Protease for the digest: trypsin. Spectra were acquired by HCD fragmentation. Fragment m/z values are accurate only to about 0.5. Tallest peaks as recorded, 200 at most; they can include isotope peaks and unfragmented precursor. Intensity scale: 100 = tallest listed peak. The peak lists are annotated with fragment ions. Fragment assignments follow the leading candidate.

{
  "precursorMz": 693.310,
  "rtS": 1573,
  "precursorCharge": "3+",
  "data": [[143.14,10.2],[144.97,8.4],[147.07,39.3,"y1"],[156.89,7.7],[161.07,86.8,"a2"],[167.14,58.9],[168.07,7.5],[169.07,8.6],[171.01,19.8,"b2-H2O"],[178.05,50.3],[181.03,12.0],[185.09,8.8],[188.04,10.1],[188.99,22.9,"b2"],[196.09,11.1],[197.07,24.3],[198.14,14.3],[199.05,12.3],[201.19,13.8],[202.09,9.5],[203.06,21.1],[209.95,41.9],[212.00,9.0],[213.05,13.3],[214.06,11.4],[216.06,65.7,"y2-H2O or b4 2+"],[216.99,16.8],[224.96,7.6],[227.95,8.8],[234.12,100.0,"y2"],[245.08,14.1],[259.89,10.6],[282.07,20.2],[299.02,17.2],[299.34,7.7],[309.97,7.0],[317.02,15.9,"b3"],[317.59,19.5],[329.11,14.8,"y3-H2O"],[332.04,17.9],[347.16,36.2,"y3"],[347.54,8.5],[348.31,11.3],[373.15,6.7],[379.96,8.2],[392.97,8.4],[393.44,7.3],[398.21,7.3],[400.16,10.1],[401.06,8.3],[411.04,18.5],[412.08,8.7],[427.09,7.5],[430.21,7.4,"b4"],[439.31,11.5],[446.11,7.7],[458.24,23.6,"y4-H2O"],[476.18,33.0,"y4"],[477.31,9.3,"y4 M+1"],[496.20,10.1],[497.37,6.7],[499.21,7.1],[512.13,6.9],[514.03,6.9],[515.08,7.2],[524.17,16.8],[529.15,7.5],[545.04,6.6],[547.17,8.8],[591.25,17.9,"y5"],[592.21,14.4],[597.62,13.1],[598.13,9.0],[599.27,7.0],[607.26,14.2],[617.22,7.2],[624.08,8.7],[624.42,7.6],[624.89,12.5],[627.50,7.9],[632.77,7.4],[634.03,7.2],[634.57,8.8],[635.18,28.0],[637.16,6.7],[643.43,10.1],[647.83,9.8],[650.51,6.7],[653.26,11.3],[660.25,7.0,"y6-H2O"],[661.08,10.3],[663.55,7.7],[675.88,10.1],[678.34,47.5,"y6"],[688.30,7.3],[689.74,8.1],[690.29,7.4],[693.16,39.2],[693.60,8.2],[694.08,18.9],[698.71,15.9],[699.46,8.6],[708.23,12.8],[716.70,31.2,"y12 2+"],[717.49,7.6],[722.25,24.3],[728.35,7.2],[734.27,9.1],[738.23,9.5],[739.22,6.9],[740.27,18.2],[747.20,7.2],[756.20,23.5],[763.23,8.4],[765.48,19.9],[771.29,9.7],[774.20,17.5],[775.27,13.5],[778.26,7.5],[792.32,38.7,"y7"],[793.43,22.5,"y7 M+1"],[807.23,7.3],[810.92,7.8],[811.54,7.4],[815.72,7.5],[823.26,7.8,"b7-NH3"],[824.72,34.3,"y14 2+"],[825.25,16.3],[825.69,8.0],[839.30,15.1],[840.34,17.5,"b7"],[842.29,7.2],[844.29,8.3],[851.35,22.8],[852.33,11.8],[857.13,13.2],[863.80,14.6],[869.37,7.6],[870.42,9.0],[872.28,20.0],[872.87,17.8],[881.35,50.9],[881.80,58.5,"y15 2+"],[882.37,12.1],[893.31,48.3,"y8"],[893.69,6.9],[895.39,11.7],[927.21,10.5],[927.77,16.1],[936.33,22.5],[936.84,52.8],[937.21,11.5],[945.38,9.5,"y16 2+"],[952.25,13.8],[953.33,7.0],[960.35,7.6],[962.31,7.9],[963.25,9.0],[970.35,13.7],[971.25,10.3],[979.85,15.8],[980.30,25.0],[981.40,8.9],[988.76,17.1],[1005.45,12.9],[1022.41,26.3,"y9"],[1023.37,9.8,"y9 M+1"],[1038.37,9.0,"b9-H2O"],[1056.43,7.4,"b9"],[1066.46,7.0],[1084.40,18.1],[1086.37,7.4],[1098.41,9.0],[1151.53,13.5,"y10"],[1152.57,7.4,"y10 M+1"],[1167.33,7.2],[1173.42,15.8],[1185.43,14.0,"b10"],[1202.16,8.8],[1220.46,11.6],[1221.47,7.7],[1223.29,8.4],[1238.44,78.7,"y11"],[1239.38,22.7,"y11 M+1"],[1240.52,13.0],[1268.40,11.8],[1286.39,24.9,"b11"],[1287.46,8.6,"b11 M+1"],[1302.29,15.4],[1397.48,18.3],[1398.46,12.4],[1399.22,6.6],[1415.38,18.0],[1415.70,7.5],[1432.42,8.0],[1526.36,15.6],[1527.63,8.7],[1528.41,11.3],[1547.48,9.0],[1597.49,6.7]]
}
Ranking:
#1 TSQLTDH[+57.0215]SEETNSDELSK	fair
#2 TSQLTD[+57.0215]HSEETNSDELSK	speculative
These differ only in where the modification sits.
Neutral mass: 2076.908 Da